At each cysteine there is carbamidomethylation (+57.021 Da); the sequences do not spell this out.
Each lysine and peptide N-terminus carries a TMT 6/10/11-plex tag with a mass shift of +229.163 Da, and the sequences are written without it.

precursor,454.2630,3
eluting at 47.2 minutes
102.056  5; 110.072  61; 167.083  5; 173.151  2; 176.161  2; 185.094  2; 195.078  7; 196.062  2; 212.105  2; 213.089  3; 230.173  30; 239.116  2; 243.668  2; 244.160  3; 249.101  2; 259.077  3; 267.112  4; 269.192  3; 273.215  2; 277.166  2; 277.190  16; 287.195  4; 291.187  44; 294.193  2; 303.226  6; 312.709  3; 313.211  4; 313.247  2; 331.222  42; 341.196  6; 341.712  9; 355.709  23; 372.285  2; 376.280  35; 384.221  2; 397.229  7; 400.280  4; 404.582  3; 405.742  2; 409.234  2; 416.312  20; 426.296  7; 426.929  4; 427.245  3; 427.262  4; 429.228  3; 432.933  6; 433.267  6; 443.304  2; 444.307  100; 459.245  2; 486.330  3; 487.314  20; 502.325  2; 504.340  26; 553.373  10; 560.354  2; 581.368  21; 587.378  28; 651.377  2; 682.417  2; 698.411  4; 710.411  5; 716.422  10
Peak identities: 376.280 -> y1, 504.340 -> y2, 651.377 -> y3, 459.245 -> y5^2+, 331.222 -> b1, 444.307 -> b2, 581.368 -> b3, 291.187 -> b3^2+, 710.411 -> b4, 355.709 -> b4^2+, 429.228 -> b5^2+, 486.330 -> y2-H2O, 487.314 -> y2-NH3, 244.160 -> y2-NH3^2+, 587.378 -> y3-CH4SO, 716.422 -> y4-CH4SO, 427.245 -> y5-CH4SO^2+, 426.296 -> b2-H2O, 303.226 -> a1, 416.312 -> a2, 553.373 -> a3, 682.417 -> a4, 432.933 -> prec-CH4SO^3+, 239.116 -> int. HE-CO, 249.101 -> int. HE-H2O, 267.112 -> int. HE, 102.056 -> immonium E, 110.072 -> immonium H, 230.173 -> whole tag, 433.267 -> prec-CH4SO^3+ isotope
Proposed peptides:
* TIHEM(+15.99)QK (very strong, 99%)
Modified residues: oxidation on M5
Chemical formula: C53[13C]8H103N13[15N]2O17S
Theoretical neutral mass: 1359.7586 Da
Matched intensity: 81%
Backbone bonds with an ion: 6 of 6
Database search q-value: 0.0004
Organism: Desulfitobacterium hafniense
Observed mass: 1359.767 Da

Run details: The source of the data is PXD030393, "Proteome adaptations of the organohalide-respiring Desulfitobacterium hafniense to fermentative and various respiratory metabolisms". This one is from Desulfitobacterium hafniense DCB-2. Conditions of this sample: strain: DCB-2; material: cells; extract: OFF-Gel peptide fraction; fraction: 09. The peptides come from proteins digested with trypsin. The instrument was Orbitrap Fusion Lumos, and the fragmentation method was HCD.